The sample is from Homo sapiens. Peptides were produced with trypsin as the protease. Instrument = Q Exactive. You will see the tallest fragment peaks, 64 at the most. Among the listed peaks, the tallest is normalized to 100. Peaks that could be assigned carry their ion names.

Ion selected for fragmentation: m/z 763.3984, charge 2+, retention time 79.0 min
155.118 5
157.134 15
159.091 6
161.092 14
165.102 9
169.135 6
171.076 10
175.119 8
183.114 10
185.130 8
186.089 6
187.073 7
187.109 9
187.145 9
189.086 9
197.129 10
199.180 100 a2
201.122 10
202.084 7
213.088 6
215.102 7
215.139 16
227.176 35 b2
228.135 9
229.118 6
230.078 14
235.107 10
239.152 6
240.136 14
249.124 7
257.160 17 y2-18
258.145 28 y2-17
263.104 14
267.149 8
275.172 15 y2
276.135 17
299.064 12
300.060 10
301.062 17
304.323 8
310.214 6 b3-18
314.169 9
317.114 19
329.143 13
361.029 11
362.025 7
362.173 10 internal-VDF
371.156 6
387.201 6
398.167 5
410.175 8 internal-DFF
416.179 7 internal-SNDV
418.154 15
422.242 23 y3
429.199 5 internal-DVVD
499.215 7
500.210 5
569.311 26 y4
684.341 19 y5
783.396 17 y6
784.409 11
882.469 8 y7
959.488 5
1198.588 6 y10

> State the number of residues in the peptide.
Residue count: 13.

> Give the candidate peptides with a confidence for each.
LLTSNDVVDFFQK, probability 0.99

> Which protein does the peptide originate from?
Kynurenine 3-monooxygenase (KMO, O15229), residues 247 to 259.

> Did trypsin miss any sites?
Zero.

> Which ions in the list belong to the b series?
b2.

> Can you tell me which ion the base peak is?
At m/z 199.180: a2, corresponding to the first 2 residues (LL), charge 1+, minus CO.